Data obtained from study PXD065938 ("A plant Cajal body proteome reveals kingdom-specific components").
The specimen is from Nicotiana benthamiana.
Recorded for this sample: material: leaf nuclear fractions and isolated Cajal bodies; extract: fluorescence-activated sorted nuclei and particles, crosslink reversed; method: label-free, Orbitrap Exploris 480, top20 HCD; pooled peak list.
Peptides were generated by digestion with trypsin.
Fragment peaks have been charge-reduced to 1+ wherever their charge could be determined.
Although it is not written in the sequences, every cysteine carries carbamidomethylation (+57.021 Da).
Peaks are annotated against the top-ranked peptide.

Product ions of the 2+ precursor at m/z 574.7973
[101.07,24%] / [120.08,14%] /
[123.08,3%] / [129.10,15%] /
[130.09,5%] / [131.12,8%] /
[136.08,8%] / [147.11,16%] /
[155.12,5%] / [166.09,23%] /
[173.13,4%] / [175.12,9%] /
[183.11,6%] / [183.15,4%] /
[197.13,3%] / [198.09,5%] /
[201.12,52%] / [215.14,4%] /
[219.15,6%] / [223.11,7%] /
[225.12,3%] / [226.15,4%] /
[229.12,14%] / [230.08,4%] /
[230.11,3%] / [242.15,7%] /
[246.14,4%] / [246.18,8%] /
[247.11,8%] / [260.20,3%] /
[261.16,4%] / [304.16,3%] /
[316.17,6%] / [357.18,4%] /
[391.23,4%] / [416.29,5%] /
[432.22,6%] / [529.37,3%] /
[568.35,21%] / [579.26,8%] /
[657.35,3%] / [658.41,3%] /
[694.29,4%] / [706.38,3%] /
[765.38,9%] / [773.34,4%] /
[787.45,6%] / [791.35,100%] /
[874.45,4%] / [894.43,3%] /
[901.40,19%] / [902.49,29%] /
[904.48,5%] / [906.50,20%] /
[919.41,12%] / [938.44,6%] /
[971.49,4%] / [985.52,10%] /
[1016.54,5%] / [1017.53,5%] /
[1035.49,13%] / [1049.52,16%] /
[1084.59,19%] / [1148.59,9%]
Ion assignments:
mz,ion
147.11,y1 +K
246.18,y2 +V
416.29,y4 +GI
529.37,y5 +L
658.41,y6 +E
787.45,y7 +E
902.49,y8 +D
1049.52,y9 +M(+15.99)
247.11,b2 +VM(+15.99)
129.10,y1-H2O
130.09,y1-NH3
985.52,y9-CH4SO
183.11,b2-CH4SO
1148.59,p
Candidate peptides: {"VM(+15.99)DEELGIVK": "99%"}
PTMs: oxidation on M2
Elemental formula: C49H85N11O18S
Theoretical neutral mass: 1147.5795 Da
Measured neutral mass: 1147.580 Da